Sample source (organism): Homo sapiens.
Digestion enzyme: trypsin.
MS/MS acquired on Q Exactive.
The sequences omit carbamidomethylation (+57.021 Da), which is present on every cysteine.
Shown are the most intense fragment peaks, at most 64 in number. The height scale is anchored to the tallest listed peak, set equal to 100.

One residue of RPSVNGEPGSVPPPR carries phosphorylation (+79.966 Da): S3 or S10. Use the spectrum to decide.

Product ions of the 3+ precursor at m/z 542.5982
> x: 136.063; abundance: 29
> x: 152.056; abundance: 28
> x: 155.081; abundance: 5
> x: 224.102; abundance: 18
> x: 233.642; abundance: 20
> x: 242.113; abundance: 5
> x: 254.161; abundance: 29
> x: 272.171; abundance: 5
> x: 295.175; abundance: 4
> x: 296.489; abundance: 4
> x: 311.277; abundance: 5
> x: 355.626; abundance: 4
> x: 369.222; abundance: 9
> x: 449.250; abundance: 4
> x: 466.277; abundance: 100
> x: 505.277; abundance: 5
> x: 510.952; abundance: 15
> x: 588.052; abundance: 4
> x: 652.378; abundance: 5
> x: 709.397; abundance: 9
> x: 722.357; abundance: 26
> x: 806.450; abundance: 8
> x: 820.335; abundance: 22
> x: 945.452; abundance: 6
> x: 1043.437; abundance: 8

S3 fits y7+ at 709.397, y8+ at 806.450 and b7+ at 820.335; the alternative, S10, fails to. The modified site is S3, giving RPS(+79.97)VNGEPGSVPPPR.

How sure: 99%
Labelled peaks: y2+ (272.17), y3+ (369.22), y4+ (466.28), y4++ (233.64), y6+ (652.38), y7+ (709.40), y8+ (806.45), b2+ (254.16), b7+ (820.34), y4-NH3+ (449.25), b7-H3PO4+ (722.36), b10-H2O+ (1043.44), int. PG (155.08), int. PGS-H2O (224.10), int. PGS (242.11)